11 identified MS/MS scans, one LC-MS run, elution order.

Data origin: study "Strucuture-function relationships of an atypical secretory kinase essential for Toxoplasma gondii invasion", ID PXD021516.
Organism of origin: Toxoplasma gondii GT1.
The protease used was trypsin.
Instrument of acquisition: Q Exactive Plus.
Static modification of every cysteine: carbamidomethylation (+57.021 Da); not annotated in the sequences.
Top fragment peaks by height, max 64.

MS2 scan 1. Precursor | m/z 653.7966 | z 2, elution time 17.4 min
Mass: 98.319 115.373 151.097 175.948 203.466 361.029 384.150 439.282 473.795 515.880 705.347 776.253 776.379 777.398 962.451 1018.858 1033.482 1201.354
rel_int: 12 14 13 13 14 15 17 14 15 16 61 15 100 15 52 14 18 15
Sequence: EGSAGEASAAATER
ID confidence: 0.90
Assigned peaks: 776.38 (y8), 705.35 (y7), 962.45 (y10), 1033.48 (y11), 384.15 (b5-H2O)

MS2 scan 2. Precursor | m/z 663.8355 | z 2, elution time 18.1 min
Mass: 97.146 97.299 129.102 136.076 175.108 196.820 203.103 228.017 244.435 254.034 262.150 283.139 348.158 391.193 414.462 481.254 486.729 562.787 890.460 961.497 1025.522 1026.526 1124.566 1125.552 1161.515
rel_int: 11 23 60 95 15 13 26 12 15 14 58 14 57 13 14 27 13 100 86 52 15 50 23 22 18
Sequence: TTYAGSNKIESR
ID confidence: 0.90
Assigned peaks: 562.79 (y10++), 136.08 (immonium Y), 890.46 (y8), 262.15 (y2), 348.16 (b3-H2O), 961.50 (y9), 481.25 (y9++), 203.10 (b2), 1124.57 (y10), 175.11 (a2), 391.19 (y3)

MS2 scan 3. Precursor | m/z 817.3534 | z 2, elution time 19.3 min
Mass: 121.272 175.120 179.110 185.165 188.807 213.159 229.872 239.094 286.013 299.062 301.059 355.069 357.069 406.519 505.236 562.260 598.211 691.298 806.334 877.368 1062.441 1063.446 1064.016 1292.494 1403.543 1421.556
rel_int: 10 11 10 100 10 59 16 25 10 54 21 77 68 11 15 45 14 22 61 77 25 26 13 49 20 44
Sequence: IVEDDGQADEGGGSER
ID confidence: 0.99
Assigned peaks: 185.17 (a2), 877.37 (y9), 806.33 (y8), 213.16 (b2), 1292.49 (y13), 562.26 (y6), 1421.56 (y14), 1063.45 (y11 isotope), 1062.44 (y11), 691.30 (y7), 1403.54 (y14-H2O), 505.24 (y5), 175.12 (y1)

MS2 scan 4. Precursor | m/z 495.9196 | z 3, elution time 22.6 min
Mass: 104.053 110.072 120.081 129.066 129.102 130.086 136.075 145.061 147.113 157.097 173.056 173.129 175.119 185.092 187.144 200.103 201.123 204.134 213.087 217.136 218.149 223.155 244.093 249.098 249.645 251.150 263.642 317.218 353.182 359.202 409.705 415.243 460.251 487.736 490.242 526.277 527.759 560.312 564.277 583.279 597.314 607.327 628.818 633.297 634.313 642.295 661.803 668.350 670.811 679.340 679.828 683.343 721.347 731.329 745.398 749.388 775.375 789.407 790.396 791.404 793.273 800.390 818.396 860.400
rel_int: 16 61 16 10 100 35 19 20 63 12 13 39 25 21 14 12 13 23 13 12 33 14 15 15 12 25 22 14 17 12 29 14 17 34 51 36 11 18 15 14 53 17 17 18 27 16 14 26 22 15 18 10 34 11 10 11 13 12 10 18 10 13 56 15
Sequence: HIFQAAPSGASASNK
ID confidence: 0.99
Assigned peaks: 129.10 (y1-H2O), 147.11 (y1), 110.07 (immonium H), 818.40 (y9), 597.31 (b5), 490.24 (prec-NH3+++), 526.28 (b4), 130.09 (y1-NH3), 721.35 (y8), 409.71 (y9++), 634.31 (y7), 668.35 (b6), 251.15 (b2), 263.64 (b4++), 185.09 (internal PS), 145.06 (internal SG), 460.25 (internal IFQA), 120.08 (immonium F), 223.16 (a2), 661.80 (b14-NH3++), 800.39 (y9-H2O), 157.10 (internal PS-CO), 200.10 (internal QA), 129.07 (internal GA)

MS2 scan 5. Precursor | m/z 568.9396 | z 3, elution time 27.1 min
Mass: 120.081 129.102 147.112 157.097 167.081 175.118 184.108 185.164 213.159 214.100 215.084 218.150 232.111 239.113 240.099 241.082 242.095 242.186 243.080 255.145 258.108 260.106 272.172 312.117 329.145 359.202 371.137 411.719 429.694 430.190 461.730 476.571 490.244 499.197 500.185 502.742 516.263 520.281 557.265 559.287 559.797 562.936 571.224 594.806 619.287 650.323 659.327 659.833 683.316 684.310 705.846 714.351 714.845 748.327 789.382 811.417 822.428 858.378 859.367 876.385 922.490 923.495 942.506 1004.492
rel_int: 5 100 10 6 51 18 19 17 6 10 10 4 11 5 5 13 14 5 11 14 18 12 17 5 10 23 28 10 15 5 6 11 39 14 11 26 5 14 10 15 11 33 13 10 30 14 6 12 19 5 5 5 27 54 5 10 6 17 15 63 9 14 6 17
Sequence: QMQEALKQEEMSPR
ID confidence: 0.99
Assigned peaks: 876.39 (y7), 748.33 (y6), 490.24 (y4), 562.94 (prec-H2O+++), 619.29 (y5), 371.14 (b3-NH3), 714.85 (y12-NH3++), 502.74 (y8++), 359.20 (y3), 683.32 (b6-H2O), 175.12 (y1), 258.11 (internal QE), 272.17 (y2), 1004.49 (y8), 858.38 (y7-H2O), 429.69 (y7-H2O++), 559.29 (y9++), 859.37 (y7-NH3), 650.32 (y11-H2O++), 242.10 (b2-H2O), 255.15 (y2-NH3), 499.20 (b4-H2O), 571.22 (b5-NH3), 260.11 (b2), 500.19 (b4-NH3), 232.11 (a2), 243.08 (b2-NH3), 329.15 (internal QEA), 811.42 (b7-H2O), 594.81 (y10++), 659.33 (y11++), 714.35 (y12-H2O++), 242.19 (internal LK), 240.10 (internal QE-H2O)

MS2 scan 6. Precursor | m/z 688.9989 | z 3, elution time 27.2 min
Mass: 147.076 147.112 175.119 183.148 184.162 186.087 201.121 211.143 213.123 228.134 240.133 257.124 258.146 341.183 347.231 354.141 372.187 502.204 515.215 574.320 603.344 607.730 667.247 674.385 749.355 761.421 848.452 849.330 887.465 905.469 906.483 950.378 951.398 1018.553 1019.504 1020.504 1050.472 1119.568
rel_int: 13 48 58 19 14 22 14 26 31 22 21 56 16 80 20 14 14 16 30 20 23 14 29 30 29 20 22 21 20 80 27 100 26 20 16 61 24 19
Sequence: SSSSNRDDTPLGSSALQNTK
ID confidence: 0.90
Assigned peaks: 950.38 (b9), 905.47 (y9), 147.11 (y1), 674.39 (y6), 515.22 (b10-H2O++), 603.34 (y5), 848.45 (y8), 240.13 (internal LGS-H2O), 849.33 (b8), 887.47 (y9-H2O), 761.42 (y7), 1018.55 (y10), 258.15 (internal LGS), 147.08 (a2)

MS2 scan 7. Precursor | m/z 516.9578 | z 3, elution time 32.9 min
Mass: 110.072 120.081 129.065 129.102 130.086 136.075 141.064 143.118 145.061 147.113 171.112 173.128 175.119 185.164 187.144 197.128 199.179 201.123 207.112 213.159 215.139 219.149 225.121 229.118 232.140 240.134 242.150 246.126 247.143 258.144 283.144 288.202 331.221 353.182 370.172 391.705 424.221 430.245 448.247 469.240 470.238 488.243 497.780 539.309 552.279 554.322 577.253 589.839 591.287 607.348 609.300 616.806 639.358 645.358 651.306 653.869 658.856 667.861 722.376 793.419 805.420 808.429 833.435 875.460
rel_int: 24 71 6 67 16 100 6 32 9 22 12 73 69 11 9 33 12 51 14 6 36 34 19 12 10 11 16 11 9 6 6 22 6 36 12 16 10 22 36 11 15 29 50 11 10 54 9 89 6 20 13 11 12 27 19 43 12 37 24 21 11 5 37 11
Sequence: ELQALVLGHQERR
ID confidence: 0.99
Assigned peaks: 589.84 (y10++), 175.12 (y1), 554.32 (y9++), 497.78 (y8++), 653.87 (y11++), 353.18 (b3-H2O), 448.25 (y7++), 215.14 (a2), 645.36 (y11-NH3++), 110.07 (immonium H), 225.12 (b2-H2O), 391.71 (y6++), 424.22 (b4-H2O), 331.22 (y2)

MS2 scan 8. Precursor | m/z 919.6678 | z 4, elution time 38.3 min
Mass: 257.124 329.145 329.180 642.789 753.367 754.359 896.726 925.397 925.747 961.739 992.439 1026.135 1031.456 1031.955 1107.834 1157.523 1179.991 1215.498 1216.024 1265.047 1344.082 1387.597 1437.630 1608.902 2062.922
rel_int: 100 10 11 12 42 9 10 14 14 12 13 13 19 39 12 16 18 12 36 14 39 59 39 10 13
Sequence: NAAVSGTTTVSGTVACHPQEHPNSDFEQPGNFYR
ID confidence: 0.90
Assigned peaks: 257.12 (b3), 1387.60 (y24++), 753.37 (y6), 1031.96 (y17++ isotope), 1344.08 (y23++), 1031.46 (y17++), 1179.99 (y19++), 1157.52 (y9), 1265.05 (y21++), 925.40 (y24+++), 992.44 (y8-H2O), 1215.50 (y20++), 329.18 (internal AAVS)

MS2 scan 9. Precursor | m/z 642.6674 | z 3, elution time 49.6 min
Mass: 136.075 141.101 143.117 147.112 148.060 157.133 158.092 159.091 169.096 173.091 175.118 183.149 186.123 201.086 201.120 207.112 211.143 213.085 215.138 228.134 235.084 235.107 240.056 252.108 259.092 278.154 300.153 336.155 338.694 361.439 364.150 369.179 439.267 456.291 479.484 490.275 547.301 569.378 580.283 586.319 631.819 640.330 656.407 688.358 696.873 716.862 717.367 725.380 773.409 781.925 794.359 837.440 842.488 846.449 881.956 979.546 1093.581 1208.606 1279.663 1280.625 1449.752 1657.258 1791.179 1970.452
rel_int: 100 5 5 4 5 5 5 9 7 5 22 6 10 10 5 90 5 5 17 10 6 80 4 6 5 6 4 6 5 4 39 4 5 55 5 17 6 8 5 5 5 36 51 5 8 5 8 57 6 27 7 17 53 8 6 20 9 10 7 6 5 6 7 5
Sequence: YAEIGLADNHWSLPLAR
ID confidence: 0.99
Assigned peaks: 136.08 (immonium Y), 207.11 (a2), 235.11 (b2), 725.38 (y13++), 456.29 (y4), 842.49 (y7), 656.41 (y6), 364.15 (b3), 640.33 (y11++), 781.93 (y14++), 175.12 (y1), 979.55 (y8), 837.44 (y15-H2O++), 490.28 (y8++), 201.09 (internal AE), 1208.61 (y10), 159.09 (immonium W), 1093.58 (y9), 569.38 (y5), 846.45 (y15++), 696.87 (y12++), 717.37 (y13-NH3++ isotope), 1279.66 (y11), 252.11 (internal NH), 547.30 (y9++), 183.15 (internal LP-CO), 773.41 (y14-NH3++), 336.16 (a3), 881.96 (y16++), 1449.75 (y13), 631.82 (y11-NH3++), 688.36 (y12-NH3++), 716.86 (y13-NH3++), 439.27 (y4-NH3), 211.14 (internal LP), 158.09 (y1-NH3), 173.09 (internal AE-CO), 300.15 (internal EIG)

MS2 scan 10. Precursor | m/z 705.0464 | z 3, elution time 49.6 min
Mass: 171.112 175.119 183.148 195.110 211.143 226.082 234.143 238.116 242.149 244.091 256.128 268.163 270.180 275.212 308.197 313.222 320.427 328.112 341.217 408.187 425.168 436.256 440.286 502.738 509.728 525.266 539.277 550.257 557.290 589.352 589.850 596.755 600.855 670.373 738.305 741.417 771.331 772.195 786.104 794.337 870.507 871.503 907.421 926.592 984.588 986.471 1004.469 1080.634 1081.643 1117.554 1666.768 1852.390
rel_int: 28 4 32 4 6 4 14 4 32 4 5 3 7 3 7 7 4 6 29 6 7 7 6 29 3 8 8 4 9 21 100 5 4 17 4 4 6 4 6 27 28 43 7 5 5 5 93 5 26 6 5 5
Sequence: AVAVVPSASTLIPIGEQMDSK
ID confidence: 0.90
Assigned peaks: 1004.47 (y9), 242.15 (b3), 341.22 (b4), 502.74 (y9++), 171.11 (b2), 794.34 (y7), 234.14 (y2), 557.29 (internal PSASTL), 525.27 (internal PIGEQ), 270.18 (internal VAV), 907.42 (y8), 313.22 (a4), 1117.55 (y10), 440.29 (b5), 256.13 (internal PSA), 238.12 (internal PSA-H2O), 268.16 (internal PIG)

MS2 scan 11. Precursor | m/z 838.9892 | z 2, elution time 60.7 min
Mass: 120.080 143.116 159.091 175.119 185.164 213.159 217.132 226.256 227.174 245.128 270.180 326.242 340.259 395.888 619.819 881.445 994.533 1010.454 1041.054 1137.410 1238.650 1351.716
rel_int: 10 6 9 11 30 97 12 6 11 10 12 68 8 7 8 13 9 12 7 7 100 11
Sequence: VLLLPFLQSYQLSR
ID confidence: 0.90
Assigned peaks: 1238.65 (y10), 213.16 (b2), 326.24 (b3), 185.16 (a2), 881.45 (y7), 227.17 (internal LL), 175.12 (y1), 1351.72 (y11), 245.13 (y2-NH3), 120.08 (immonium F), 994.53 (y8), 340.26 (internal LLL), 619.82 (y10++)